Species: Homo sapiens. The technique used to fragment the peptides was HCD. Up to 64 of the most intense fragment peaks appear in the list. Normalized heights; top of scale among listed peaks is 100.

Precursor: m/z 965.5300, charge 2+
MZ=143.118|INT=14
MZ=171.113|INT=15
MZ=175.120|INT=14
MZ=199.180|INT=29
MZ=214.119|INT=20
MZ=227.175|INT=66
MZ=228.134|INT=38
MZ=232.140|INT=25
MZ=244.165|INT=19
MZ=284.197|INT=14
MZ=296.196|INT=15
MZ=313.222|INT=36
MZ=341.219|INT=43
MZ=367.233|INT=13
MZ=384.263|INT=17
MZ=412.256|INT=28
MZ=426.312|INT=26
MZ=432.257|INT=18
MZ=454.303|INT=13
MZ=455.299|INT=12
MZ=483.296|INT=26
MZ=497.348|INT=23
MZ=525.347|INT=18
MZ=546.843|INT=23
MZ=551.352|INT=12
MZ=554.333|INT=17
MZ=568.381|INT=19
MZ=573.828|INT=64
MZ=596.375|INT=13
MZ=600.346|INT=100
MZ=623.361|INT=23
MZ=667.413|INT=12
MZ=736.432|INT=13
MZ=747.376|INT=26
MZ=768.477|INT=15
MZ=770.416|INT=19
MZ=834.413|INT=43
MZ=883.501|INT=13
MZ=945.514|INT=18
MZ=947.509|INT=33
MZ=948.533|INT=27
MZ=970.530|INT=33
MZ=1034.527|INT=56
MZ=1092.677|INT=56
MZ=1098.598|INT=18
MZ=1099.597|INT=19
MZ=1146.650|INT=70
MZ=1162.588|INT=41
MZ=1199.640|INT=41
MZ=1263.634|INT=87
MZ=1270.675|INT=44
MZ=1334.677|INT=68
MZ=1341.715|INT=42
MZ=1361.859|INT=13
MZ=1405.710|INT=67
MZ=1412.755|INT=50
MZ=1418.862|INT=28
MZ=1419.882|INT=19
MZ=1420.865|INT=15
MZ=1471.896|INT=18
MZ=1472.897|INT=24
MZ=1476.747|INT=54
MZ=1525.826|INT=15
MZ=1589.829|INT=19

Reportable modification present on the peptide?
Yes, specifically oxidation on M14.

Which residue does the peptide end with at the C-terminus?
Arginine, symbol R.

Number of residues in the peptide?
20 residues long.

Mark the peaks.
175.120,y1 +R
232.140,y2 +G
432.257,y4 +SL
600.346,y6 +PA
747.376,y7 +M(+15.99)
834.413,y8 +S
1034.527,y10 +SL
1162.588,y11 +Q
1263.634,y12 +T
1334.677,y13 +A
1405.710,y14 +A
1476.747,y15 +A
1589.829,y16 +L
171.113,b2 +GI
228.134,b3 +G
341.219,b4 +L
454.303,b5 +L
596.375,b7 +AA
667.413,b8 +A
770.416,y8-CH4SO
883.501,y9-CH4SO
970.530,y10-CH4SO
1199.640,y12-CH4SO
1270.675,y13-CH4SO
1341.715,y14-CH4SO
1412.755,y15-CH4SO
1525.826,y16-CH4SO
143.118,a2
313.222,a4
568.381,a7
199.180,internal LL-CO
214.119,internal AAA
227.175,internal LL
284.197,internal IGL

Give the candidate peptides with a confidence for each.
GIGLLAAATQSLSM(+15.99)PASLGR
Estimated probability: 0.99

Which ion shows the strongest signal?
Assignment for m/z 600.346: y6, i.e. the last 6 residues (PASLGR), charge 1+.

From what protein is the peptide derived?
Matrin-3 (MATR3, P43243), residues 25 to 44.

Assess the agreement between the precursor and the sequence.
Taking 965.5249 as the calculated m/z, the error equals +5.2 ppm.